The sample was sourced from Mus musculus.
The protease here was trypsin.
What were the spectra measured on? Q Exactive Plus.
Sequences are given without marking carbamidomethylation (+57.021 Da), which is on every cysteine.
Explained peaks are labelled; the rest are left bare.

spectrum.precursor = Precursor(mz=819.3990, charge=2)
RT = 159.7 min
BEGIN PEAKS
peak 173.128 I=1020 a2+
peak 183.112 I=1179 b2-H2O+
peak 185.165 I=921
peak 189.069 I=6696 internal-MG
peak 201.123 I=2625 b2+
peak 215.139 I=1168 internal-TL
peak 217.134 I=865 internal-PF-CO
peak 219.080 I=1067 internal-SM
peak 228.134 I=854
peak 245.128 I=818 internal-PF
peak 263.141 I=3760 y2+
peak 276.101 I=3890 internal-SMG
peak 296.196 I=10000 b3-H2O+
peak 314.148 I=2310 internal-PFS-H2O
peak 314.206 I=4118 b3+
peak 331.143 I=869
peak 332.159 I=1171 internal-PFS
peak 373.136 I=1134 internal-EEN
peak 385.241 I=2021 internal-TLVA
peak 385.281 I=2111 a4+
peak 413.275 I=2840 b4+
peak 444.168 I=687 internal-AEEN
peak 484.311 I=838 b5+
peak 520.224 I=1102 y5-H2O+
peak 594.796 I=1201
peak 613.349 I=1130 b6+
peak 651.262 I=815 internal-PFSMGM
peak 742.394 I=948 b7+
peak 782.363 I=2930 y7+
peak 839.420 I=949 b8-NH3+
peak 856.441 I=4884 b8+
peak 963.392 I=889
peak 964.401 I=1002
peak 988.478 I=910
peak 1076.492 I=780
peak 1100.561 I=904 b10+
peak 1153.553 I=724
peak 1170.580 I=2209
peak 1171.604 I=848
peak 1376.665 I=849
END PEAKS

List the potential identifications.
{"VTLVAEENPFSMGML": "99%"}

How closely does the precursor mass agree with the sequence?
Referenced to the computed m/z of 819.3993, the error is -0.4 ppm.

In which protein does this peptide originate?
Scinderin (Scin, Q60604), residues 263 to 277.

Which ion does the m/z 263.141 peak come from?
The ion y2+ gives the peak at m/z 263.141; it corresponds to the last 2 residues (ML), charge 1+.

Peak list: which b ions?
b2, b3, b4, b5, b6, b7, b8 and b10.